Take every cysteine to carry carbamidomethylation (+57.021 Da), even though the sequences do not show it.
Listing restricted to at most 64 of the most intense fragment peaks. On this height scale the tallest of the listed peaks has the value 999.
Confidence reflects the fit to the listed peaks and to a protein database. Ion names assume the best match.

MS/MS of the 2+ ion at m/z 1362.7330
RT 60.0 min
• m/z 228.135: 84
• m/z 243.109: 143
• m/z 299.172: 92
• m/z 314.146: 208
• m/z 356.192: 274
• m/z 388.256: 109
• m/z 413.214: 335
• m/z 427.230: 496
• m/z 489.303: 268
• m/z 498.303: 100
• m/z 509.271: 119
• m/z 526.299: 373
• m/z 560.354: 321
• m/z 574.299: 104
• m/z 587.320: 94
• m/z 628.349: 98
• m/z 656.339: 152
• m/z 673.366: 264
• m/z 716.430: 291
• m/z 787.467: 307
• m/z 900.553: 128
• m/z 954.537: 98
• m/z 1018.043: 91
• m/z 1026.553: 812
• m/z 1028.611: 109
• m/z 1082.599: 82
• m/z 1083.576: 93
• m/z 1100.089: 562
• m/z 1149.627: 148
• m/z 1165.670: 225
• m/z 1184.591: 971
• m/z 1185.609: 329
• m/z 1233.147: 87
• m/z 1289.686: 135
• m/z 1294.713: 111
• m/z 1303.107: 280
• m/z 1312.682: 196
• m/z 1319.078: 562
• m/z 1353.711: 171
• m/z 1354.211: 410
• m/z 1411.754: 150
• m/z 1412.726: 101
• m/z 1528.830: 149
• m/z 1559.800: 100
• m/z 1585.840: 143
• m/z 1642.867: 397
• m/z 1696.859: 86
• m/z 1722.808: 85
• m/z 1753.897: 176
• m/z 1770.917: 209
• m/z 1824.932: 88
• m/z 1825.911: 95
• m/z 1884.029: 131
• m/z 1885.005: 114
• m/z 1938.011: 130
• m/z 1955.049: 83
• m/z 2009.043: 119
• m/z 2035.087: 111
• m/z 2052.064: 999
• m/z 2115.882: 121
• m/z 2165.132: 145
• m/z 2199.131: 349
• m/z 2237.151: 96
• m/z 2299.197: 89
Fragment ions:
1026.553: y20^2+
1100.089: y21^2+
427.230: b4
1354.211: precursor-17^2+
1642.867: y16
526.299: b5
413.214: int NQAV
787.467: y8
716.430: y7
356.192: b3
489.303: y4
673.366: b6
1165.670: y11
1770.917: y17
314.146: int NQA
1753.897: y17-17
656.339: b6-17
1528.830: y14
1149.627: y22^2+
2165.132: b21
1585.840: y15
243.109: int NQ
1289.686: b25^2+
1884.029: y18
1938.011: b18
900.553: y9
2009.043: b19
509.271: b5-17
1294.713: y12
2035.087: y20-17
1028.611: y10
388.256: y3
1559.800: b15
498.303: a5
954.537: b9
299.172: int QAV
1018.043: y20-17^2+
1824.932: b17
1233.147: b24^2+
1696.859: b16
228.135: b2
1955.049: y19
1082.599: b10
Plausible peptides:
1) INQAVFPALQGGPHEHQIAGVATQLK 0.99
Modified residues: none; Chemical formula: C122H194N36O35; Precursor error: +0.3 ppm; Explained intensity: 62%; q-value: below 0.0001; Observed mass: 2723.451 Da; Residues the ladder does not order: I1-N2, P13-H14, G20-V21

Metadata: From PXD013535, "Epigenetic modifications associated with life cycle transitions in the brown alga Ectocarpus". The sample was sourced from Ectocarpus siliculosus. Sample conditions: strain: Ec32; material: histones from isolated nuclei; extract: acid-extracted histones, SDS-PAGE gel band, protease digest. The sample was digested using trypsin. These are HCD spectra acquired on Q Exactive HF-X.